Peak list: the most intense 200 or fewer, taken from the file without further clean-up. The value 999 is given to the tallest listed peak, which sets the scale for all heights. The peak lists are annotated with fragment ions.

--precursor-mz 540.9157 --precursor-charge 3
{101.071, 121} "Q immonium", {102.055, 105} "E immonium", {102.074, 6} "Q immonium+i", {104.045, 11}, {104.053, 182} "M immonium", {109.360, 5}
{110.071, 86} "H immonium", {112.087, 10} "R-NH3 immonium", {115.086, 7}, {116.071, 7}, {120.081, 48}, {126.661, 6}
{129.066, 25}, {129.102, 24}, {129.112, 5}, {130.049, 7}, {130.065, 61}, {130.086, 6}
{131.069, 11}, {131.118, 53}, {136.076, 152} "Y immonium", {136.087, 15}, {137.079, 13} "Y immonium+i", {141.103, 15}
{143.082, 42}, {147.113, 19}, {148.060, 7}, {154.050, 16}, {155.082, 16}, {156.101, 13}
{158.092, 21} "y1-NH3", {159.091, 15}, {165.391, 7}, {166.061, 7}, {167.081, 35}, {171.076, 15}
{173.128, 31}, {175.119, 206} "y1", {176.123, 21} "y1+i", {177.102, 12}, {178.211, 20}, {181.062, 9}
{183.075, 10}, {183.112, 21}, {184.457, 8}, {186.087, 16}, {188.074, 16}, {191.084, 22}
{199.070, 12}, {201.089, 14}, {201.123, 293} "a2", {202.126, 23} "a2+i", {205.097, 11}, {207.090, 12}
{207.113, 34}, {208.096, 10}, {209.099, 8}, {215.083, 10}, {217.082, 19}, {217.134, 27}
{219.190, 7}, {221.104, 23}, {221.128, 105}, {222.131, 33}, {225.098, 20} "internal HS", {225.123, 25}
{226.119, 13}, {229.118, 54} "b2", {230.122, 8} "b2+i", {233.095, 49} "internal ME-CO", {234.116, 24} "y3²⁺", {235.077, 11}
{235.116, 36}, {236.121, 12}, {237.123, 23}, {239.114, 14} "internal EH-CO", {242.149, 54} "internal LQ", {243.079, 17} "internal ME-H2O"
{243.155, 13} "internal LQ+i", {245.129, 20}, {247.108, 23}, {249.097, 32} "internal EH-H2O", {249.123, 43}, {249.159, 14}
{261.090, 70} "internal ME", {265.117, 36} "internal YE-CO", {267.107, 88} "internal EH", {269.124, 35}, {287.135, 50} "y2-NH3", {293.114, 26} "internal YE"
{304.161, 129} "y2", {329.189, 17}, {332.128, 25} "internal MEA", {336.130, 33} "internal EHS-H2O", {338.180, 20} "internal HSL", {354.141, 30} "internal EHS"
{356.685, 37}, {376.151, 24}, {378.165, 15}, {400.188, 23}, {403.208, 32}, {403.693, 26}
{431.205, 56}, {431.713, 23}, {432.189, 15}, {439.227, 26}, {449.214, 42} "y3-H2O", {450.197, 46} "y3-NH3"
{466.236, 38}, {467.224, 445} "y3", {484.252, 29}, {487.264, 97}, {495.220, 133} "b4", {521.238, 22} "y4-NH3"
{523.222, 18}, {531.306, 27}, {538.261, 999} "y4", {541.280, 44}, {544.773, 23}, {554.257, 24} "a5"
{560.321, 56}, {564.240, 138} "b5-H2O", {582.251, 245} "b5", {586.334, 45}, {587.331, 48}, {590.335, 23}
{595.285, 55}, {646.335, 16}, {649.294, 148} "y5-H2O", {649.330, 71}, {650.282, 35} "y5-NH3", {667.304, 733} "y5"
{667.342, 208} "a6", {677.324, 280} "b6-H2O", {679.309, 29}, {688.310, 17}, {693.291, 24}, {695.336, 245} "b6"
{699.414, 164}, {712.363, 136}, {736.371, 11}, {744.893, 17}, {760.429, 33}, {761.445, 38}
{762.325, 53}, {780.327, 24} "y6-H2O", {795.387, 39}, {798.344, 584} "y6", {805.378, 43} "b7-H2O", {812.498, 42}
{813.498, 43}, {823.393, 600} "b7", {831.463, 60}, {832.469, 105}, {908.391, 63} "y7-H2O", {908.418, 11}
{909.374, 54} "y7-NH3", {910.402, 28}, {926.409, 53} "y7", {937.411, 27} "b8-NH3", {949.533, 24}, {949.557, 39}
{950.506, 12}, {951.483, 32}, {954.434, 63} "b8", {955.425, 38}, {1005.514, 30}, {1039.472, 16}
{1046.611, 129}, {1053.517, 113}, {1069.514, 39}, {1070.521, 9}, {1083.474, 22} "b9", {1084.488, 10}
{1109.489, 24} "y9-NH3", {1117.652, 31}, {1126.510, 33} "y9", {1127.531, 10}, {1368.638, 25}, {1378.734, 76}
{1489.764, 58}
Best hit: DLEHSLQMEAYER
Chance of being right: 99%
Lower-ranked matches: nothing close
Modified residues: none; Chemical formula: C68H105N19O25S; Precursor error: +0.2 ppm; Explained intensity: 67%; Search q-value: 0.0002; Precursor neutral mass: 1619.725 Da; Order not shown by the fragments: D1-L2, E3-H4

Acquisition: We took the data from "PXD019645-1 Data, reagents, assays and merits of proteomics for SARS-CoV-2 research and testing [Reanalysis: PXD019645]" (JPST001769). Digestion protease: trypsin. Source instrument: Orbitrap Fusion Lumos.